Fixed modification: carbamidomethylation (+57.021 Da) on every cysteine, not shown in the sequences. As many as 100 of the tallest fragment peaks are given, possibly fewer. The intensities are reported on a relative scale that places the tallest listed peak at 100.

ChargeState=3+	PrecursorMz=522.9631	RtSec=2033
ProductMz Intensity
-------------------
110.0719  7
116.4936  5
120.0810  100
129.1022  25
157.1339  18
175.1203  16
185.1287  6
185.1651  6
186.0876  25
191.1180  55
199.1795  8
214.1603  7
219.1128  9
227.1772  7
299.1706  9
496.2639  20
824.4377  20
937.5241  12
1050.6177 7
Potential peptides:
1. AFGQILIEAKPHSR (90%)
PTMs: none
Elemental formula: C71H115N21O19
Error: -0.2 ppm
Share of listed intensity explained: 81%
Assignments: 175.1203 is y1; 496.2639 is y4; 824.4377 is y7; 937.5241 is y8; 1050.6177 is y9; 219.1128 is b2; 191.1180 is a2; 186.0876 is internal GQ; 199.1795 is internal IL-CO; 227.1772 is internal IL; 299.1706 is internal GQI; 110.0719 is immonium H; 120.0810 is immonium F

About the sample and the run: The sample analysed here came from Microbacterium sp. Sample details: strain: HG3. The digesting enzyme was trypsin. Acquisition instrument: Q Exactive HF.